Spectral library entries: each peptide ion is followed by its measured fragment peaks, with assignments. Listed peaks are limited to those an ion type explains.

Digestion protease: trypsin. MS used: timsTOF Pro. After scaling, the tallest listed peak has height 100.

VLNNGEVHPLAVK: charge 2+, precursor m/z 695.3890
282.181 : 6 "PLA internal"
430.297 : 9 "y4"
481.240 : 7 "b5-NH3"
527.350 : 53 "y5"
580.801 : 8 "y11-NH3²⁺"
610.282 : 10 "b6-NH3"
637.352 : 17 "y12-NH3²⁺"
763.478 : 15 "y7"
863.442 : 18 "b8"
892.509 : 16 "y8"
949.542 : 76 "y9"
1056.544 : 9 "b10-NH3"
1063.587 : 20 "y10"
1073.560 : 16 "b10"
1127.582 : 8 "b11-NH3"
1144.590 : 9 "b11"
1177.624 : 37 "y11"
1389.773 : 100 "parent"
P(correct): 99%

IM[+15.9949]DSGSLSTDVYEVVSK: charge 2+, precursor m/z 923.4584
333.207 : 35 "y3"
376.154 : 39 "b3"
432.278 : 42 "y4"
463.184 : 26 "b4"
507.201 : 34 "DVYE internal"
543.237 : 27 "b6-CH4SO"
555.282 : 37 "y10-NH3²⁺"
561.326 : 68 "y5"
607.233 : 61 "b6"
692.334 : 38 "y13²⁺"
702.307 : 38 "b7-H2O"
724.375 : 65 "y6"
914.430 : 72 "parent-H2O²⁺"
1126.554 : 94 "y10"
1326.659 : 67 "y12"
1383.685 : 49 "y13"
1414.596 : 47 "b13"
1732.778 : 100 "y16"
P(correct): 90%

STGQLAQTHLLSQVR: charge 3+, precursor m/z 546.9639
356.156 : 3 "b4-H2O"
489.278 : 7 "y4"
541.303 : 9 "y9²⁺"
602.360 : 8 "y5"
715.441 : 7 "y6"
769.395 : 3 "b8-H2O"
852.501 : 15 "y7"
953.540 : 25 "y8"
1063.583 : 11 "y9-H2O"
1064.564 : 5 "y9-NH3"
1152.651 : 27 "y10"
1248.717 : 17 "y11-NH3"
1265.724 : 57 "y11"
1376.753 : 28 "y12-NH3"
1393.780 : 17 "y12"
1432.791 : 19 "y13-H2O"
1450.810 : 100 "y13"
1534.835 : 6 "y14-NH3"
1551.838 : 10 "y14"
P(correct): 99%

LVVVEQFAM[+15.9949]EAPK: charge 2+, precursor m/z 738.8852
213.159 : 12 "b2"
312.226 : 8 "b3"
525.237 : 8 "y9-NH3²⁺"
527.281 : 11 "y5-CH4SO"
591.282 : 14 "y5"
662.311 : 40 "y6"
809.379 : 36 "y7"
815.457 : 12 "b7"
873.444 : 11 "y8-CH4SO"
919.420 : 7 "y8-H2O"
920.402 : 25 "y8-NH3"
937.438 : 54 "y8"
1048.470 : 17 "y9-H2O"
1066.483 : 100 "y9"
1101.552 : 18 "y10-CH4SO"
1147.544 : 7 "y10-H2O"
1148.523 : 16 "y10-NH3"
1165.551 : 42 "y10"
1166.555 : 53 "y10 isotope"
1264.610 : 60 "y11"
P(correct): 99%

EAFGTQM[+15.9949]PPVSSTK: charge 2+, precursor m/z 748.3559
422.223 : 50 "y4"
470.203 : 10 "QM[+15.9949]PP internal"
495.748 : 13 "y9²⁺"
546.274 : 7 "y10²⁺"
569.294 : 10 "PPVSST internal"
616.270 : 9 "b6-H2O"
618.346 : 17 "y6"
715.395 : 100 "y7"
717.320 : 16 "b7-CH4SO"
763.305 : 39 "b7-H2O"
781.316 : 20 "b7"
862.433 : 45 "y8"
972.477 : 9 "y9-H2O"
973.452 : 37 "y9-NH3"
990.484 : 43 "y9"
1091.543 : 17 "y10"
1131.543 : 17 "y11-NH3"
1148.544 : 61 "y11"
1161.509 : 8 "b11"
1277.610 : 32 "y12-H2O"
1495.698 : 61 "parent"
P(correct): 99%